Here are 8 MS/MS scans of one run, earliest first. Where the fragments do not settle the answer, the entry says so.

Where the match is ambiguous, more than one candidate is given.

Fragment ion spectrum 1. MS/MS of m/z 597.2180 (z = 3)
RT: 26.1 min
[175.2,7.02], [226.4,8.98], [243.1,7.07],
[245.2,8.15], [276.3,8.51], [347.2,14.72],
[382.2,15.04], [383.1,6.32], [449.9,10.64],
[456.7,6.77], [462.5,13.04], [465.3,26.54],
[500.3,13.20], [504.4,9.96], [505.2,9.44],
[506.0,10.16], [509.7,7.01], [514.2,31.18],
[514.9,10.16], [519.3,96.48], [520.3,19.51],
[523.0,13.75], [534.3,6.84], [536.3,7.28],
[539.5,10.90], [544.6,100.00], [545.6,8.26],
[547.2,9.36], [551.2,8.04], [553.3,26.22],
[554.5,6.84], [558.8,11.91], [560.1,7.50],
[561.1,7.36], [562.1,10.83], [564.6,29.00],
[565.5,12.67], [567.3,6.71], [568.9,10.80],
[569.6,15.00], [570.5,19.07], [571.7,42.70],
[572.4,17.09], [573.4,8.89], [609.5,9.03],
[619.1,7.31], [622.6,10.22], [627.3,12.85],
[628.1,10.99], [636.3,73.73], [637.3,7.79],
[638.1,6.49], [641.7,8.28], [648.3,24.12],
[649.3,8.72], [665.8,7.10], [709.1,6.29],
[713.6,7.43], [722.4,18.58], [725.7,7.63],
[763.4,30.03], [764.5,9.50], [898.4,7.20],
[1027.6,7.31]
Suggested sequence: NKS[+79.9663]EDEDEDEGDATR 95%
Interpreted peaks: {"175.2": "y1", "243.1": "b2", "276.3": "y2", "347.2": "y3", "382.2": "y7^2 or a3", "449.9": "b7^2", "462.5": "y4", "465.3": "b8-H3PO4^2", "504.4": "y9^2", "514.2": "b8^2", "519.3": "y5", "520.3": "y5 iso1", "523.0": "b9-H3PO4^2", "564.6": "precursor-H3PO4^3", "568.9": "y10^2", "571.7": "b9^2", "627.3": "b10-H2O^2", "636.3": "b10^2", "648.3": "y6", "649.3": "y6 iso1", "709.1": "b13-H3PO4^2", "722.4": "b12^2", "725.7": "y13-H3PO4^2", "763.4": "y7", "764.5": "y7 iso1", "898.4": "b7", "1027.6": "b8"}

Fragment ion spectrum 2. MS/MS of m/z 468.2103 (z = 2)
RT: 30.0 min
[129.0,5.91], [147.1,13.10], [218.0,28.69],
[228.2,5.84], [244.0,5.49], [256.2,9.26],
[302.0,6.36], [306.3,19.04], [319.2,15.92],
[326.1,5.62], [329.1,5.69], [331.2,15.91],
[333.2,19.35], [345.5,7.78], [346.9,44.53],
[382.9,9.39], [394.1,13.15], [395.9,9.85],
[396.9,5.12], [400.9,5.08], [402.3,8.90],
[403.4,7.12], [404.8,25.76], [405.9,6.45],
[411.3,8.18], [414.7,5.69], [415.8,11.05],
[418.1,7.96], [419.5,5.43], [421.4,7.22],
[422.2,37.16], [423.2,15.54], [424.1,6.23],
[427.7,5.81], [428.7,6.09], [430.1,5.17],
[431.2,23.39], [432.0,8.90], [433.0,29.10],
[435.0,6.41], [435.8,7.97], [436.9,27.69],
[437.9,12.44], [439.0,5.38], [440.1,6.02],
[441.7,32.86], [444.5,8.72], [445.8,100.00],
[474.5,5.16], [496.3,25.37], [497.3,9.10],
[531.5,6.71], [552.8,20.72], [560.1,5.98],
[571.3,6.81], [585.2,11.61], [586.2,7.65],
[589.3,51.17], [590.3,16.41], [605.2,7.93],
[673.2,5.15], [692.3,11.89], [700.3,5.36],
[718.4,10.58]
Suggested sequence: [+57.0215]-C[+57.0215]EEEIAK 45%; none of these 55%
Interpreted peaks: {"129.0": "y1-H2O", "147.1": "y1", "218.0": "b1 or y2", "319.2": "a2", "329.1": "b2-H2O", "331.2": "y3", "571.3": "y5-H2O", "589.3": "y5", "590.3": "y5 iso1", "605.2": "b4", "718.4": "y6"}

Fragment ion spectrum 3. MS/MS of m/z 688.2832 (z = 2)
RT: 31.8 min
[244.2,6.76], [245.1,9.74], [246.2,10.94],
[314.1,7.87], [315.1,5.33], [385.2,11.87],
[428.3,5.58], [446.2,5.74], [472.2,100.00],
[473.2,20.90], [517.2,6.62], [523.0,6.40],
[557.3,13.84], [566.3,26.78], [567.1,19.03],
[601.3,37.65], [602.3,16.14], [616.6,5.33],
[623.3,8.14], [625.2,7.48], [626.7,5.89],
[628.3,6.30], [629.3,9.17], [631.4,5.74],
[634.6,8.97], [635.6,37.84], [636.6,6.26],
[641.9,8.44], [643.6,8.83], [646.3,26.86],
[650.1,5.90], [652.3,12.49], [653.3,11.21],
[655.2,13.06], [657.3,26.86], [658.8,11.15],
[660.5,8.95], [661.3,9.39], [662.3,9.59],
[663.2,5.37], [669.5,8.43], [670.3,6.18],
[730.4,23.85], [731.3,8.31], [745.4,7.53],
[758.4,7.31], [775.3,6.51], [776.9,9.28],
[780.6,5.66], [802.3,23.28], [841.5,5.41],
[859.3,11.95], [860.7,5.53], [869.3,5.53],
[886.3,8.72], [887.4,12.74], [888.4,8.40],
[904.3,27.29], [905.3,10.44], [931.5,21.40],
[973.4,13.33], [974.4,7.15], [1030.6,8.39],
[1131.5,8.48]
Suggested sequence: DESANQ[+0.9840]EEPEAR 95%; DESAN[+0.9840]QEEPEAR 5%
Interpreted peaks (best match): {"245.1": "b2", "246.2": "y2", "314.1": "b3-H2O", "385.2": "b4-H2O", "472.2": "y4", "473.2": "y4 iso1", "517.2": "b5", "566.3": "y10^2", "601.3": "y5", "602.3": "y5 iso1", "628.3": "b6-H2O", "629.3": "b6-NH3", "646.3": "b6", "730.4": "y6", "731.3": "y6 iso1", "758.4": "b7-NH3", "775.3": "b7", "841.5": "y7-H2O", "859.3": "y7", "886.3": "b8-H2O", "887.4": "b8-NH3", "888.4": "b8-NH3 iso1", "904.3": "b8", "905.3": "b8 iso1", "973.4": "y8", "974.4": "y8 iso1", "1131.5": "y10"}

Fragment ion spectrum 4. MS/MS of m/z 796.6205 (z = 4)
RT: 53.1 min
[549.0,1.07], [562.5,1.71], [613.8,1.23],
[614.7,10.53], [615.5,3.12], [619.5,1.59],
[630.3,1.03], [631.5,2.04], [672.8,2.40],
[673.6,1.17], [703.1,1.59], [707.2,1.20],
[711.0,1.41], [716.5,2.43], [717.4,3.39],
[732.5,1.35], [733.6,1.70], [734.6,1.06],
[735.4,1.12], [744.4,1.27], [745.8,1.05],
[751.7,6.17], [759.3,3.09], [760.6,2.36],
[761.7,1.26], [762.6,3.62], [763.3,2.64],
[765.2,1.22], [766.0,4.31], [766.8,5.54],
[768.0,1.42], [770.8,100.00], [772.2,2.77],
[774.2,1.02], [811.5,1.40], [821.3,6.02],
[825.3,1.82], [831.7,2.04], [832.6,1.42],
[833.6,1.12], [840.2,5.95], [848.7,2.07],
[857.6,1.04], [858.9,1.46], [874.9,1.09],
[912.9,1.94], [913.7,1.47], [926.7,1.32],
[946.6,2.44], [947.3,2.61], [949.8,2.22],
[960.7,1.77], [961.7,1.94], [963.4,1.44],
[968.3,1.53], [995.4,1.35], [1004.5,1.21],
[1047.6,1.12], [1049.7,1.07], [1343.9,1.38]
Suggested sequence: none found

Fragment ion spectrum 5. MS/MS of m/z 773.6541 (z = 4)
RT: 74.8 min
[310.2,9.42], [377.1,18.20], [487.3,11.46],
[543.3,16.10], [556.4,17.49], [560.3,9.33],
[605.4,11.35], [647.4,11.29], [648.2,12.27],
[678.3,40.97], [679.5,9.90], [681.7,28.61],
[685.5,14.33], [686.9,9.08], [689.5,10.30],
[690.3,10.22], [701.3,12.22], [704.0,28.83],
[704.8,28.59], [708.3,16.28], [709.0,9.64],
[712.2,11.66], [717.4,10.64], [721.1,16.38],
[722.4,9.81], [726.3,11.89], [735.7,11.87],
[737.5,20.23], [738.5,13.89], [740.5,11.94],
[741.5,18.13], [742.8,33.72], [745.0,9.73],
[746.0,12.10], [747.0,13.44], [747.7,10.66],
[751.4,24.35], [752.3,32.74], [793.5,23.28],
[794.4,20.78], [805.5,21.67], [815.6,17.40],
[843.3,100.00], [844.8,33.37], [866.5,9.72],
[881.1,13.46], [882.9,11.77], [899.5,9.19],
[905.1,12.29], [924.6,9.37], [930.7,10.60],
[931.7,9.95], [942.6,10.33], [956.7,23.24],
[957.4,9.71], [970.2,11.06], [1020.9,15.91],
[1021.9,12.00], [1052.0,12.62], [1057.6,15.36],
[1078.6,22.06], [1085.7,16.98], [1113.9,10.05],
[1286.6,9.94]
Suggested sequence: KPEQVVALDAQNIVAVSC[+57.0215]GEAHTLALNDK at M+1 90%
Interpreted peaks: {"560.3": "y5", "647.4": "b12^2", "704.0": "b13^2", "742.8": "y21^3", "752.3": "b7", "793.5": "y15^2", "843.3": "y16^2", "844.8": "b24^3", "899.5": "y17^2", "956.7": "y18^2", "1020.9": "y19^2", "1113.9": "y21^2"}

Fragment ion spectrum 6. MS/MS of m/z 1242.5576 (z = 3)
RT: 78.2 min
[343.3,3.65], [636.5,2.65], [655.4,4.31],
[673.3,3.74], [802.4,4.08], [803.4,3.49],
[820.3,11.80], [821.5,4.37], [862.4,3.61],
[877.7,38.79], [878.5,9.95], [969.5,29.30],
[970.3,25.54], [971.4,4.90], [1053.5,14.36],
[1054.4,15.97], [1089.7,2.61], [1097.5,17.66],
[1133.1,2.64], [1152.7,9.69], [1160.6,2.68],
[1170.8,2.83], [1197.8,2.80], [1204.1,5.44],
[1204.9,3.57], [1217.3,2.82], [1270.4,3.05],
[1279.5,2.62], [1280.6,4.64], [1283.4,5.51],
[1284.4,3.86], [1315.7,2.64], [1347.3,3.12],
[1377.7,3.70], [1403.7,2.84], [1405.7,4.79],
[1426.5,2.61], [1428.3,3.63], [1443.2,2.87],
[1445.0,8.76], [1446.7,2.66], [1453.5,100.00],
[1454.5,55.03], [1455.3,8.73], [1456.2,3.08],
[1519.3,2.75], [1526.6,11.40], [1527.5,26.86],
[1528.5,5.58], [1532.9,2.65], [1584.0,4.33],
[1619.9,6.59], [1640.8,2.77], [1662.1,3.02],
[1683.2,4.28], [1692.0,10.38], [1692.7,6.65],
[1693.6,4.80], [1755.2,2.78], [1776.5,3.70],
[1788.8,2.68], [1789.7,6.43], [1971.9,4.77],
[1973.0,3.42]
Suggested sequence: DTLDDLFPNEDEQSPAPSPGGGDVSGQHGGYEIPAR at M+1 55%; DTLDDLFPN[+0.9840]EDEQSPAPSPGGGDVSGQHGGYEIPAR 20%; DTLDDLFPNEDEQ[+0.9840]SPAPSPGGGDVSGQHGGYEIPAR 5%; none of these 20%
Interpreted peaks (best match): {"343.3": "y3", "636.5": "y12^2", "655.4": "b6-H2O", "673.3": "b6", "802.4": "b7-H2O", "820.3": "b7", "821.5": "b7 iso1", "862.4": "y8", "877.7": "y18^2", "969.5": "y20^2", "1053.5": "y22^2", "1054.4": "b20-H2O^2", "1097.5": "y23^2", "1160.6": "b10", "1204.1": "y35^3", "1283.4": "y26^2", "1445.0": "y29-NH3^2", "1453.5": "y29^2", "1526.6": "y30^2", "1640.8": "y32^2", "1692.0": "b33^2", "1971.9": "b18", "1973.0": "b18 iso1"}

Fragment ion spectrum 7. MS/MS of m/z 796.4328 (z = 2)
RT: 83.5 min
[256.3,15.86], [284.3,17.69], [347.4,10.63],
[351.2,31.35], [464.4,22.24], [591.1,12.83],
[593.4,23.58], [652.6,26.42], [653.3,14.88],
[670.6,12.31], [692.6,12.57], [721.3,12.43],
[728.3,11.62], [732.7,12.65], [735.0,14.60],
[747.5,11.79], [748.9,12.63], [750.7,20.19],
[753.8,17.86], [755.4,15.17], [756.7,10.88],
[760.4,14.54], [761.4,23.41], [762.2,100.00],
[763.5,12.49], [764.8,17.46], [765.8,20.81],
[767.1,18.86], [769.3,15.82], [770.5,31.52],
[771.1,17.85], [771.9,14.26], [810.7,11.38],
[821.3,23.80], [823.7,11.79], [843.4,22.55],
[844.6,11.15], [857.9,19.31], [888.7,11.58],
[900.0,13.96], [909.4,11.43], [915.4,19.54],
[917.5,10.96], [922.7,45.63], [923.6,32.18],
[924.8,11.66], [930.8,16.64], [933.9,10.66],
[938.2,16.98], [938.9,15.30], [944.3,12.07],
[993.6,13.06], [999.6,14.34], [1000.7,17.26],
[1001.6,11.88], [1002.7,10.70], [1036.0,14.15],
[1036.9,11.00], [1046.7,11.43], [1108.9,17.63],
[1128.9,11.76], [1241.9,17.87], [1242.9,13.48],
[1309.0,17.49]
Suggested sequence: [+57.0215]-LLAESVTEVEIFGK 70%; none of these 30%
Interpreted peaks: {"256.3": "a2", "284.3": "b2", "351.2": "y3", "464.4": "y4", "593.4": "y5", "670.6": "b6", "692.6": "y6", "821.3": "y7", "922.7": "y8", "923.6": "y8 iso1", "999.6": "b9"}

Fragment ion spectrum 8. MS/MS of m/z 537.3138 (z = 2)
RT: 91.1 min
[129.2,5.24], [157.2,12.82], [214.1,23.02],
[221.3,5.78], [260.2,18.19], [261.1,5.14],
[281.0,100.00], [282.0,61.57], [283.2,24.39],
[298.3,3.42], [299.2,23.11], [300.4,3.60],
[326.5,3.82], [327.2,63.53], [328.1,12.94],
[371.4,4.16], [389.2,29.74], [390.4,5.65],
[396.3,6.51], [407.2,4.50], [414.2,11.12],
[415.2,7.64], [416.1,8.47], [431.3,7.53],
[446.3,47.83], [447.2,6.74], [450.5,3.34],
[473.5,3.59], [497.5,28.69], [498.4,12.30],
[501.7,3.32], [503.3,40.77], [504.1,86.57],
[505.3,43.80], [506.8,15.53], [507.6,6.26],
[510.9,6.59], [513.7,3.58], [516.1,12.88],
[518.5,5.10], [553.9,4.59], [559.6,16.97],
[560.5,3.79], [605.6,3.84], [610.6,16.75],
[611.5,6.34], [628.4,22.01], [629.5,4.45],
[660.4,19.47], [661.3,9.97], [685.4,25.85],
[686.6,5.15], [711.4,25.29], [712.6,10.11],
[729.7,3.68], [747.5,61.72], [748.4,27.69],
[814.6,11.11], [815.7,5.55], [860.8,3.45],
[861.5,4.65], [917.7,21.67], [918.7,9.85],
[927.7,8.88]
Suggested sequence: [+43.0058]-LGLSTLGELK 90%
Interpreted peaks: {"157.2": "b1", "214.1": "b2", "260.2": "y2", "299.2": "a3", "327.2": "b3", "389.2": "y3", "390.4": "y3 iso1", "396.3": "b4-H2O", "414.2": "b4", "446.3": "y4", "447.2": "y4 iso1", "628.4": "b6", "629.5": "b6 iso1", "660.4": "y6", "661.3": "y6 iso1", "685.4": "b7", "686.6": "b7 iso1", "747.5": "y7", "748.4": "y7 iso1"}

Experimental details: This sample is of Homo sapiens origin. Experimental condition: strain: 38HK (HPV38 E6/E7-transformed keratinocytes); material: nuclear protein extract; extract: tandem affinity purification (IgG then calmodulin). The peptides come from proteins digested with trypsin. Instrument: LTQ Orbitrap Elite, CID. Fragment masses are of low resolution, good to about 0.5 m/z.